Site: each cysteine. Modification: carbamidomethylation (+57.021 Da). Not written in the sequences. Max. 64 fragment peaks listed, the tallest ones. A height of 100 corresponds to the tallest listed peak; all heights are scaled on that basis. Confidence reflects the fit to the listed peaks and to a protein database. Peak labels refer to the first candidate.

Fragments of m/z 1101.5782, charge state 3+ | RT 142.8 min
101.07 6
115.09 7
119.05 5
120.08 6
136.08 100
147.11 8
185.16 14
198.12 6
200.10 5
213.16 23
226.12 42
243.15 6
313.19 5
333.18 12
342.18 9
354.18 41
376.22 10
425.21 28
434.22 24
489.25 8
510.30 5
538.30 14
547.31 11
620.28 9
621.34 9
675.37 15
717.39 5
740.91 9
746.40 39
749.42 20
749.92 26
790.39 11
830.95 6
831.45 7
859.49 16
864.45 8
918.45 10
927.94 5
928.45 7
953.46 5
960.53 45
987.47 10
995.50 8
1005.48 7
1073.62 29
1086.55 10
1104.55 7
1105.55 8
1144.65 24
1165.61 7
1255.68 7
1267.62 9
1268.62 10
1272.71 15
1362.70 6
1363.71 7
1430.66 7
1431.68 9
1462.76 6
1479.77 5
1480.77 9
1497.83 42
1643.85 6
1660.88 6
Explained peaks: 147.11 -> y1+ +K; 333.18 -> y3+ +GE; 434.22 -> y4+ +T; 547.31 -> y5+ +I; 675.37 -> y6+ +Q; 746.40 -> y7+ +A; 859.49 -> y8+ +I; 960.53 -> y9+ +T; 1073.62 -> y10+ +I; 1144.65 -> y11+ +A; 1272.71 -> y12+ +Q; 1497.83 -> y14+ +PQ; 749.42 -> y14++; 1660.88 -> y15+ +Y; 830.95 -> y15++; 213.16 -> b2+ +LV; 376.22 -> b3+ +Y; 717.39 -> b6+ +PPF; 995.50 -> b8+ +FM; 1165.61 -> b10+ +GL; 1479.77 -> b14+; 1255.68 -> y12-NH3+; 740.91 -> y14-NH3++; 1643.85 -> y15-NH3+; 1362.70 -> b13-H2O+; 185.16 -> a2+; 198.12 -> internal PQ-CO; 200.10 -> internal QA; 226.12 -> internal PQ; 313.19 -> internal QAI; 342.18 -> internal PPF; 354.18 -> internal PQQ; 425.21 -> internal PQQA; 489.25 -> internal PPFF; 538.30 -> internal PQQAI; 101.07 -> imm(Q); 120.08 -> imm(F); 136.08 -> imm(Y); 749.92 -> y14++ iso1; 831.45 -> y15++ iso1; 1363.71 -> b13-H2O+ iso1
Top hit: LVYPPFFMGLGASVYYPQQAITIAQITGEK
Estimated confidence: 0.99
Theoretical neutral mass: 3301.7097 Da
Mass error: +0.9 ppm
Share of listed intensity explained: 80%
Protein: MICOS complex subunit Mic26 (Apoo, Q9DCZ4)
Location: 136-165
Species: Mus musculus
Stretches of unproven order: L1-V2, P4-F6, F7-M8, G9-L10, G11-V14, P17-Q18, G28-E29

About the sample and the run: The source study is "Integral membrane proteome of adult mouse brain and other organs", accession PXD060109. The sample was obtained from Mus musculus. Sample conditions: genotype: wild type; material: bladder; extract: integral membrane fraction (carbonate-extracted); time: adult. The digestion used trypsin.